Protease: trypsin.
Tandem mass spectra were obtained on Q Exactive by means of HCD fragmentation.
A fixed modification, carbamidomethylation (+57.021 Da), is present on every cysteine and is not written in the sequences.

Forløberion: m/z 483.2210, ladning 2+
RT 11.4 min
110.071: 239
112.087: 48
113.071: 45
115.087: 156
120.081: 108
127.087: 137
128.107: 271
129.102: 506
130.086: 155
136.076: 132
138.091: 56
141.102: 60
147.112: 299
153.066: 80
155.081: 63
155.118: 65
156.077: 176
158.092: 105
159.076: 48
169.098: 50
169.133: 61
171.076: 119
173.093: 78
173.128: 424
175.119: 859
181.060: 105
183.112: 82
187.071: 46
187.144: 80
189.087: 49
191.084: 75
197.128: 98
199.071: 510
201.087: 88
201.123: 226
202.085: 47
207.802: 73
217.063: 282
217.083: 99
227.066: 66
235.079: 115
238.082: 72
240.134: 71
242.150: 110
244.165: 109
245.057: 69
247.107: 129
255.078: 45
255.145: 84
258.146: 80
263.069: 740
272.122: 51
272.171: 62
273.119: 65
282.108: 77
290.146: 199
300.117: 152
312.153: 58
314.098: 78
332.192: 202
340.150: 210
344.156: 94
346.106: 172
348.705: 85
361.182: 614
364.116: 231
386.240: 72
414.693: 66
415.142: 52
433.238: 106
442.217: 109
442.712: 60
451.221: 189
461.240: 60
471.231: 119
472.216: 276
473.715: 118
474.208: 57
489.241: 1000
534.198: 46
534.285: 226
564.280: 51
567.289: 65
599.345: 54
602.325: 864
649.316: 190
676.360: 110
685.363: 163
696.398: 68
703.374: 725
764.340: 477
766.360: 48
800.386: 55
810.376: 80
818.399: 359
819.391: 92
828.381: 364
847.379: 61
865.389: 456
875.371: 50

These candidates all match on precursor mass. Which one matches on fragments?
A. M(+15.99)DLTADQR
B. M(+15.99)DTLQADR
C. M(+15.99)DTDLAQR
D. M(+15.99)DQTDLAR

Answer: B

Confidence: high, 99%
What each peak is: y1 at 175.119 | y2 at 290.146 | y3 at 361.182 | y4 at 489.241 | y5 at 602.325 | y6 at 703.374 | y7 at 818.399 | b2 at 263.069 | b3 at 364.116 | y1-NH3 at 158.092 | y2-NH3 at 273.119 | y3-NH3 at 344.156 | y4-H2O at 471.231 | y4-NH3 at 472.216 | y6-H2O at 685.363 | y7-H2O at 800.386 | b2-CH4SO at 199.071 | b2-H2O at 245.057 | b3-CH4SO at 300.117 | b3-H2O at 346.106 | precursor-CH4SO^2 at 451.221 | R-NH3 immonium at 112.087